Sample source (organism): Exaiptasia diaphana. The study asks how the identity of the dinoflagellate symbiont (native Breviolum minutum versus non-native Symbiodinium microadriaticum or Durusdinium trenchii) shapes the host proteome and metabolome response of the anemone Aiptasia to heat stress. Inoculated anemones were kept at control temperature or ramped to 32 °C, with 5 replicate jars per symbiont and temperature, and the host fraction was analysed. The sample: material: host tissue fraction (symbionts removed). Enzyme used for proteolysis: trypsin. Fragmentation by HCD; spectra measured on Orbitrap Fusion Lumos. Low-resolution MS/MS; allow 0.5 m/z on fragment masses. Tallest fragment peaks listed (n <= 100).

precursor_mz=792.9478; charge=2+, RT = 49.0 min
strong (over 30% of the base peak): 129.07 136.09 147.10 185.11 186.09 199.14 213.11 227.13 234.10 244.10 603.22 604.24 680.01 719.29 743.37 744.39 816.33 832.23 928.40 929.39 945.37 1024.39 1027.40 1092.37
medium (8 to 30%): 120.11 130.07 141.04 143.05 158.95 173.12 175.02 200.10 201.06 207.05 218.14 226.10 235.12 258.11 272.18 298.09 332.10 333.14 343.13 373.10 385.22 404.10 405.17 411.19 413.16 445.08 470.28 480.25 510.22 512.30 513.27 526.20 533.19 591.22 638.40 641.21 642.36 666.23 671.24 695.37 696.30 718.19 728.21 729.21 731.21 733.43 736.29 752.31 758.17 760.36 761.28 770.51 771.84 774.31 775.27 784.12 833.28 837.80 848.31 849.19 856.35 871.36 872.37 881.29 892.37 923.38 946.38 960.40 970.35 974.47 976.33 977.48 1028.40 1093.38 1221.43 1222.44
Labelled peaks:
y1 +K: 147.10
y2 +S: 234.10
y3 +V: 333.14
y4 +A: 404.10
y5 +E: 533.19
y7 +PI: 743.37
y8 +K: 871.36
y9 +G: 928.40
y10 +V: 1027.40
y13++ +DDT: 680.01
b2 +LI: 227.13
y1-H2O: 129.07
a2: 199.14
prec-H2O++: 784.12
y7 iso1: 744.39
y9 iso1: 929.39
y10 iso1: 1028.40
Likeliest peptide: LIDDTVGKPIEAVSK, probability 0.99
Mods: none
Calculated monoisotopic mass: 1583.8770 Da
Precursor error: +2.5 ppm
Precursor neutral mass: 1583.881 Da
Order taken from the database: D3-T5, P9-I10